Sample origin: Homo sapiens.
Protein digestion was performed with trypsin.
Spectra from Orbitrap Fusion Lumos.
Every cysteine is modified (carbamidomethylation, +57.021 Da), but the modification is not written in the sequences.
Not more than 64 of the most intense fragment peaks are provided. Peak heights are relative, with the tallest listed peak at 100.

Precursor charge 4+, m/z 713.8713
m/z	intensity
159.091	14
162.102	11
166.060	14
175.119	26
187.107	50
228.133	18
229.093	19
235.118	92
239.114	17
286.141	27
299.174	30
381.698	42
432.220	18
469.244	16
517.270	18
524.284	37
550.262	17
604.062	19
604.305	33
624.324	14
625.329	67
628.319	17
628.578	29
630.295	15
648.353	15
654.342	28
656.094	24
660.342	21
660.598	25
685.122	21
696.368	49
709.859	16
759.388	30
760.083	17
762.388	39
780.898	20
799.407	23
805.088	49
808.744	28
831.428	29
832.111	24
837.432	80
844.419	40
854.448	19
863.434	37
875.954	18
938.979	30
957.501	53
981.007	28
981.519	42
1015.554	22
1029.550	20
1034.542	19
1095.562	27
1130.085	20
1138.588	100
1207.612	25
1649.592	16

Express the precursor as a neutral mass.
In daltons, 2851.456, from (m/z − 1.00728) × 4.

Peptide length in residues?
It contains 25 residues.

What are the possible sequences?
DVKPHSLDGLRPDEFLGLTHTYSVR
Match confidence: confident

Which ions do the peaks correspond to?
175.119 y1, 187.107 a2, 235.118 PH internal, 239.114 TH internal, 286.141 LDG internal, 381.698 y6^2+, 432.220 y7^2+, 517.270 y9^2+, 524.284 y4, 550.262 PHSLD internal, 625.329 y5, 654.342 y17^3+, 759.388 y20^3+, 762.388 y6, 805.088 y21^3+, 831.428 b22^3+, 837.432 y22^3+, 863.434 y7, 938.979 b17^2+, 981.007 y17^2+, 1130.085 y20-17^2+, 1138.588 y20^2+

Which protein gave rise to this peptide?
Transmembrane 9 superfamily member 1 (TM9SF1, O15321), residues 183 to 207.

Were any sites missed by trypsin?
None.

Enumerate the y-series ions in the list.
y1, y4, y5, y6, y7, y9, y17, y20, y21 and y22.